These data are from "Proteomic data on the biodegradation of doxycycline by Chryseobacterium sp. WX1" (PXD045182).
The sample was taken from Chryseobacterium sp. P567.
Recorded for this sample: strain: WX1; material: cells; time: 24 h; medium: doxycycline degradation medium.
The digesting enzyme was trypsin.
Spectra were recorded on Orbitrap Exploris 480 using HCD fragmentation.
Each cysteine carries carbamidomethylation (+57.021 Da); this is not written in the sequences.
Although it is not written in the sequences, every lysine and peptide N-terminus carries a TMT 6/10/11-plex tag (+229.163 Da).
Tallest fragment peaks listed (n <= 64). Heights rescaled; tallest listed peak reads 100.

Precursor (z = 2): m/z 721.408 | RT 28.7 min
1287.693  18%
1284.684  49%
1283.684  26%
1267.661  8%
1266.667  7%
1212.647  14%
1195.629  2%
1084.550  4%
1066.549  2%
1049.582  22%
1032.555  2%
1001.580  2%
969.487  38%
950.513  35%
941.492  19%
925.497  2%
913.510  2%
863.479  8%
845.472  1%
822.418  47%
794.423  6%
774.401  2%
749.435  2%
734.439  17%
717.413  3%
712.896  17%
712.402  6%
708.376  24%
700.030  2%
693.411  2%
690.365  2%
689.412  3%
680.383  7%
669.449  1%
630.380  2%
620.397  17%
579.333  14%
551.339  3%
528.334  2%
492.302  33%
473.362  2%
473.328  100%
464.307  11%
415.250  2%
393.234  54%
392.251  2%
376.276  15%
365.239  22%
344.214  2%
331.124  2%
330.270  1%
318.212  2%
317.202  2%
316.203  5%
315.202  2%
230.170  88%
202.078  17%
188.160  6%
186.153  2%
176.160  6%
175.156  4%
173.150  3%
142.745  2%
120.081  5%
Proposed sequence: YVSENFPK - almost certain, 99%
PTMs: only the fixed ones; Explained intensity: 75%; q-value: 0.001; From protein: Type VI secretion system baseplate subunit TssF (EU348_02690, A0A411DIB3); Location: 180-187; Observed mass: 1440.801 Da; Residues whose order the peaks leave open: none
Labelled peaks: y_1+ at 376.276; y_2+ at 473.328; y_3+ at 620.397; y_4+ at 734.439; y_5+ at 863.479; y_6+ at 950.513; y_7+ at 1049.582; b_1+ at 393.234; b_2+ at 492.302; b_3+ at 579.333; b_4+ at 708.376; b_5+ at 822.418; b_6+ at 969.487; b_7+ at 1066.549; y_4-NH3+ at 717.413; y_5-H2O+ at 845.472; y_7-NH3+ at 1032.555; b_4-H2O+ at 690.365; a_1+ at 365.239; a_2+ at 464.307; a_3+ at 551.339; a_4+ at 680.383; a_5+ at 794.423; a_6+ at 941.492; prec-H2O++ at 712.402; prec-NH3++ at 712.896; internal SEN at 331.124; imm F at 120.081; intact tag at 230.170